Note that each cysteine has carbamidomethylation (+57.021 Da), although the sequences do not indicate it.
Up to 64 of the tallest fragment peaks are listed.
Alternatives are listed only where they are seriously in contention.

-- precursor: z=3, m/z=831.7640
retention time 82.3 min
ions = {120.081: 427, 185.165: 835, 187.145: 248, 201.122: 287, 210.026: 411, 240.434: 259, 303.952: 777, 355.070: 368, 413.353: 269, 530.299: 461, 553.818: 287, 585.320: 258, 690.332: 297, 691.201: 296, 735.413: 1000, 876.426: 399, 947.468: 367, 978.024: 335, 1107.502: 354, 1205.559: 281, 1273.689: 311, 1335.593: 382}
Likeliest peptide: IVSGHLQPNLVDLCASVAELDDK
Confidence: 90%
Chemical formula: C107H177N29O37S; Monoisotopic mass: 2492.2581 Da; Matched intensity: 49%; Protein match: Nuclear pore complex protein Nup93 (Nup93, Q8BJ71); Residues: 196-218
Marked peaks:
  690.332 y(6)
  876.426 y(8)
  947.468 y(9)
  1107.502 y(10)
  1335.593 y(12)
  735.413 b(7)
  530.299 b(10)++
  1273.689 b(12)
  185.165 a(2)

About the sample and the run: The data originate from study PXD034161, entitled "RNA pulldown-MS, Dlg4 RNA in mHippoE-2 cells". Species: Mus musculus. The digest was prepared with trypsin. Spectra were acquired on Q Exactive HF.